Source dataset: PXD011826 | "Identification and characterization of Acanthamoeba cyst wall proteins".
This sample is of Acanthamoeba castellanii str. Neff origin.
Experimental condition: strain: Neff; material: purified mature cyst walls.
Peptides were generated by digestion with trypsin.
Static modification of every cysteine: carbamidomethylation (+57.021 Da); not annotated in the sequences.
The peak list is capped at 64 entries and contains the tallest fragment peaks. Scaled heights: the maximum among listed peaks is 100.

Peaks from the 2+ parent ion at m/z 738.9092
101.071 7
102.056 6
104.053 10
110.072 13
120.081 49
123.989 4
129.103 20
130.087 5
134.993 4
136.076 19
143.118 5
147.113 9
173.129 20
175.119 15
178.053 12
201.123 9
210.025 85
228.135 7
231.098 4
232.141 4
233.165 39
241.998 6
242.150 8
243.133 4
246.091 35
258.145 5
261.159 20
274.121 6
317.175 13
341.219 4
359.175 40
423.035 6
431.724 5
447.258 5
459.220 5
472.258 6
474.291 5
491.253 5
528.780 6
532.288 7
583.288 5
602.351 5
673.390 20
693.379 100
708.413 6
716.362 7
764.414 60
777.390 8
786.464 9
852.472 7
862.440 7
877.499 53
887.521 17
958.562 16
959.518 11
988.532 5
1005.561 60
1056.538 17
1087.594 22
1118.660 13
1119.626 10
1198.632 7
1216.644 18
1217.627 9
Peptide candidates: {"MNLLQLAPGGHLGR": "near certain"}
Calculated mass: 1475.8031 Da; Intensity explained: 44%; Cleavages seen: 9 of 13
What each peak is: {"y1": 175.119, "y2": 232.141, "y7": 693.379, "y8": 764.414, "y9": 877.499, "y10": 1005.561, "y13++": 673.390, "b2": 246.091, "b3": 359.175, "b4": 472.258, "y10-NH3": 988.532, "b5-NH3": 583.288, "internal NL": 228.135, "internal LQ": 242.150, "internal NLL": 341.219, "imm Q": 101.071, "imm M": 104.053, "imm H": 110.072}